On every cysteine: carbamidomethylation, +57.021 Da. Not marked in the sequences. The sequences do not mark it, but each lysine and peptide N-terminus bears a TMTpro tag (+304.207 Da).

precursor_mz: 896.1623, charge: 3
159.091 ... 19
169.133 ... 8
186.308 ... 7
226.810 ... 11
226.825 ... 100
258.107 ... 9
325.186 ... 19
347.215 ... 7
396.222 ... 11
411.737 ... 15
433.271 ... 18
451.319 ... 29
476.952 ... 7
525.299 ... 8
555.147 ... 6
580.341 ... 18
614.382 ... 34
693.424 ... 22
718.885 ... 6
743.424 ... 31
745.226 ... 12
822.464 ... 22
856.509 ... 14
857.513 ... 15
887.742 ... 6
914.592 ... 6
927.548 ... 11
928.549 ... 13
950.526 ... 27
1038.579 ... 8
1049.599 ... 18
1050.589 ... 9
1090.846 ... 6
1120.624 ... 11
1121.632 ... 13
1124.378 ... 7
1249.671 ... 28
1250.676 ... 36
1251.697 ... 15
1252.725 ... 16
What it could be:
1) QFLEQVAEWPVQALEYK - 99%
Calculated mass: 2685.4663 Da | Cleavages seen: 13 of 16 | Residues whose order the peaks leave open: W9-Q12
Annotated peaks: [(159.091, "immonium W"), (258.107, "int. EQ"), (325.186, "int. PVQ"), (396.222, "int. PVQA"), (433.271, "b1"), (451.319, "y1"), (580.341, "b2"), (614.382, "y2"), (693.424, "b3"), (743.424, "y3"), (822.464, "b4"), (856.509, "y4"), (857.513, "y4 iso1"), (927.548, "y5"), (950.526, "b5"), (1038.579, "y6-17"), (1049.599, "b6"), (1120.624, "b7"), (1121.632, "b7 iso1"), (1249.671, "b8"), (1250.676, "b8 iso1")]

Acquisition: Proteins were digested with trypsin. These spectra were measured on Orbitrap Fusion Lumos.